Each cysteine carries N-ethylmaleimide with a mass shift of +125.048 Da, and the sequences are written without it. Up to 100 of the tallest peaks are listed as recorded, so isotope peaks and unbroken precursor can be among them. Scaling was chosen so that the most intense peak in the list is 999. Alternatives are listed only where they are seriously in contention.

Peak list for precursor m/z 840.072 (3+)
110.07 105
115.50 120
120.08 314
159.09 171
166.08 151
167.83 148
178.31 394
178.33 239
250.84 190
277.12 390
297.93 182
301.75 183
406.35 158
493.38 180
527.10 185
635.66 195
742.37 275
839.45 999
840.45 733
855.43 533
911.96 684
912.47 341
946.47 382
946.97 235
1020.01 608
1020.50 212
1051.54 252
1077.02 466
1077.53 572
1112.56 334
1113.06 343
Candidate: VALEHGVTMIHPGYGFLSENAEF
Conf.: 90%
Modified residues: none
Elemental formula: C115H168N28O34S
Explained intensity: 58%
Bonds covered: 7 of 22
Observed mass: 2517.194 Da
Order not fixed by the main ion series: V1-I10, H11-F16, S18-E19
Peak labels: 110.07 is imm(H), 120.08 is imm(F), 166.08 is y1, 277.12 is y2-H2O, 855.43 is b16++, 911.96 is b17++, 912.47 is b17++ isotope, 946.47 is b18-H2O++, 946.97 is b18-H2O++ isotope, 1020.01 is b19++, 1020.50 is b19++ isotope, 1051.54 is b10, 1077.02 is b20++, 1077.53 is b20++ isotope, 1112.56 is b21++, 1113.06 is b21++ isotope

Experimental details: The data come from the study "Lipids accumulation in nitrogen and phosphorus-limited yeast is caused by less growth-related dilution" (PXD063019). The study's record names Yarrowia lipolytica and Rhodotorula toruloides. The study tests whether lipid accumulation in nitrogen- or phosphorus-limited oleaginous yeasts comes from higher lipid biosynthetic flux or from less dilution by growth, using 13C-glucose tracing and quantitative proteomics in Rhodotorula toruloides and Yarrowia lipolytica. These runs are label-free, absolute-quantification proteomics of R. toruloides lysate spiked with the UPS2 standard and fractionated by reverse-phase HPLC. Conditions of this sample: strain: IFO0880; material: cells; method: label-free data-dependent acquisition, Orbitrap Fusion Lumos. The protein sample was treated with trypsin for digestion. Fragmentation method: HCD.